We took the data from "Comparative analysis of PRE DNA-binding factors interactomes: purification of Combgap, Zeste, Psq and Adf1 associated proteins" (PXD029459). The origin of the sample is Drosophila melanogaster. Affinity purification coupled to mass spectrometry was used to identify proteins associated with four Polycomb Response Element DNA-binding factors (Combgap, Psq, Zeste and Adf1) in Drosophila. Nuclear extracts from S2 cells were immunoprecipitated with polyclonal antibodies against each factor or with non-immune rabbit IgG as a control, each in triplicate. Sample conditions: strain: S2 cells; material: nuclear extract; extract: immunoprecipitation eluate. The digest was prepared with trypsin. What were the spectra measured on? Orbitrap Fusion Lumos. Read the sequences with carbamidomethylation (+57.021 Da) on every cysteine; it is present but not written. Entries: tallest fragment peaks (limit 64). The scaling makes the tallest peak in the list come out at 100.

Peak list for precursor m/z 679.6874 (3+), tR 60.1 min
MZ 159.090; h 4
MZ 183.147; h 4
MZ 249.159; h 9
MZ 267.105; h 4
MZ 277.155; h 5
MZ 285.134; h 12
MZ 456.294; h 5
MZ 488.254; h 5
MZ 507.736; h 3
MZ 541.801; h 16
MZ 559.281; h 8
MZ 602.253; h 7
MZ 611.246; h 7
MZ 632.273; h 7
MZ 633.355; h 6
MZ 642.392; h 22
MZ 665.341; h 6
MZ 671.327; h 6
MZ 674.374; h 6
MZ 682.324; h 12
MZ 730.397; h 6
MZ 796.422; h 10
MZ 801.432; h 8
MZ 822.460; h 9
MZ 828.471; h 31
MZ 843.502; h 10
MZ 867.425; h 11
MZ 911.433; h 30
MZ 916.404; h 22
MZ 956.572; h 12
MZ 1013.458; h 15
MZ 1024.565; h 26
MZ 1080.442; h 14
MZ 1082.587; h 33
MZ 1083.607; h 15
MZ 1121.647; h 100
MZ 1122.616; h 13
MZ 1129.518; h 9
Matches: {"FHAFFHEPPVWSVALPR": "good"}
PTMs: none
Molecular formula: C101H137N25O21
Error: -0.8 ppm
Backbone bonds with an ion: 6 of 16
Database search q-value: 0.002
Neutral mass: 2036.040 Da
Residues whose order the peaks leave open: F1-H2, A3-E7, P9-V10, S12-V13, A14-R17
What each peak is: 456.294 y4 | 642.392 y6 | 828.471 y7 | 1121.647 y10 | 285.134 b2 | 916.404 b7 | 1013.458 b8 | 159.090 imm W